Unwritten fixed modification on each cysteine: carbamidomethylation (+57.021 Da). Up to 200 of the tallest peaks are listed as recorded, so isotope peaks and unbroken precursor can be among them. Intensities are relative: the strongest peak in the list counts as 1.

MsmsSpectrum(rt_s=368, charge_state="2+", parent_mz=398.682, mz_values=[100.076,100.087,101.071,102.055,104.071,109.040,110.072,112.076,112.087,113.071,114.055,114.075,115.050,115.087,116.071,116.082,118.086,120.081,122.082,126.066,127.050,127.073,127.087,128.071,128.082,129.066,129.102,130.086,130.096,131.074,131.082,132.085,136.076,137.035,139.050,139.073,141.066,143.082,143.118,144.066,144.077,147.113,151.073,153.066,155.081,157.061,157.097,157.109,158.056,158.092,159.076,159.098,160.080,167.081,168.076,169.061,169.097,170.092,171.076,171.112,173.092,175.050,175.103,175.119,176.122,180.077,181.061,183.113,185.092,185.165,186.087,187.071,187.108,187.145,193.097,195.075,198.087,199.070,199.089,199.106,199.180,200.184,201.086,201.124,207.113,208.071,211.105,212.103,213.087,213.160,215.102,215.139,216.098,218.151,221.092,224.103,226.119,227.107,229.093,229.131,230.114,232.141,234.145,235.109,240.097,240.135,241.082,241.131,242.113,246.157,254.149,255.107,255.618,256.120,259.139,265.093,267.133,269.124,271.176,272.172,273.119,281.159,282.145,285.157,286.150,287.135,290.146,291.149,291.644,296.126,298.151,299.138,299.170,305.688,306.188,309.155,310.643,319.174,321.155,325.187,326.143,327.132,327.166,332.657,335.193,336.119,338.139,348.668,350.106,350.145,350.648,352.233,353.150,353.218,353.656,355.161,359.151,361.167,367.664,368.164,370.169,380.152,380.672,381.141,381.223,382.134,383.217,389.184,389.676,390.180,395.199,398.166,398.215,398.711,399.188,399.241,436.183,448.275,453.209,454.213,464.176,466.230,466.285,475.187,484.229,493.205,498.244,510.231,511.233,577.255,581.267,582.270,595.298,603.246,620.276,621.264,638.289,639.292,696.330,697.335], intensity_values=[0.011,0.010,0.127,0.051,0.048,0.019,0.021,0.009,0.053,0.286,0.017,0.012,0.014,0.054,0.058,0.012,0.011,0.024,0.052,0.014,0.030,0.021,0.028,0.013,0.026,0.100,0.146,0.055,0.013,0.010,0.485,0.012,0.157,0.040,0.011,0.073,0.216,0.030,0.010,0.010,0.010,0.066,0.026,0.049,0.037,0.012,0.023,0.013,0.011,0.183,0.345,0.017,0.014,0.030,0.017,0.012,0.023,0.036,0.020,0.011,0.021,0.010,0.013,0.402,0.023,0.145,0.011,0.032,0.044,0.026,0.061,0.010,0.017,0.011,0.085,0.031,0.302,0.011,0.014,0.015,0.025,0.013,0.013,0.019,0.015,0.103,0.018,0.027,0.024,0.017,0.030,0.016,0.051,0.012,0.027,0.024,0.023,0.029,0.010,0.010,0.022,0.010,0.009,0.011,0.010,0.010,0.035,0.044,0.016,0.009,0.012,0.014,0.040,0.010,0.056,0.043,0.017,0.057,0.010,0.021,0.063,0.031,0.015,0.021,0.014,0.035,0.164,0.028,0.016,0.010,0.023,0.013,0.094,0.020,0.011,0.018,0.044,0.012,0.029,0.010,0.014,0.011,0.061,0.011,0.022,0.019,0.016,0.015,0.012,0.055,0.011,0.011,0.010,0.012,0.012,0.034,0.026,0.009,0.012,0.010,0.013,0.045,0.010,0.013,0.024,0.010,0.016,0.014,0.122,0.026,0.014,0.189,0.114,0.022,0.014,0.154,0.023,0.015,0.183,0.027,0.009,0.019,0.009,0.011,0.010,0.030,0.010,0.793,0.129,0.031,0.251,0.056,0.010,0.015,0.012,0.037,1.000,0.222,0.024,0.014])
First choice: GTGAGYDR
Match confidence: very strong
Mods: none
Monoisotopic mass: 795.3511 Da
Intensity explained: 60%
Cleavages seen: 7 of 7
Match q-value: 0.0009
Protein: Proteasome subunit alpha type (AXG93_2269s1170, A0A176VLW7)
Residues: 4-11
Organism: Marchantia polymorpha
Residues whose order the peaks leave open: none
Annotation: 101.071 internal-GA-CO | 112.087 imm R-NH3 | 129.066 internal-GA | 131.082 a2 | 132.085 a2 isotope | 136.076 imm Y | 141.066 b2-H2O | 157.109 y1-H2O | 158.092 y1-NH3 | 159.076 b2 | 160.080 b2 isotope | 175.119 y1 | 176.122 y1 isotope | 186.087 internal-GAG | 193.097 internal-GY-CO | 198.087 b3-H2O | 199.089 b3-H2O isotope | 212.103 internal-TGA-H2O | 216.098 b3 | 221.092 internal-GY | 230.114 internal-TGA | 255.618 y4++ | 256.120 y4++ isotope | 259.139 a4 | 269.124 b4-H2O | 273.119 y2-NH3 | 287.135 b4 | 290.146 y2 | 291.149 y2 isotope | 310.643 y6-H2O++ | 326.143 b5-H2O | 336.119 internal-GYD | 361.167 y7-H2O++ | 370.169 y7++ | 389.676 parent-H2O++ | 390.180 parent-H2O++ isotope | 436.183 y3-NH3 | 453.209 y3 | 454.213 y3 isotope | 493.205 y4-NH3 | 510.231 y4 | 511.233 y4 isotope | 581.267 y5 | 582.270 y5 isotope | 620.276 y6-H2O | 621.264 y6-NH3 | 638.289 y6 | 639.292 y6 isotope

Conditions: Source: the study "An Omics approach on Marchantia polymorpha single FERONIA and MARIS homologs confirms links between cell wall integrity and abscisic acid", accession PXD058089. The origin of the sample is Marchantia polymorpha. Sample details: run type: fraction series; material: thallus with rhizoids; pooled conditions: Tak-1, Tak-2, Mpfer-1, Mpmri-1; extract: strong cation exchange fractionation; fraction: SCX fraction 6. Protein cleavage by trypsin. The instrument was Q Exactive Plus, and the fragmentation method was HCD.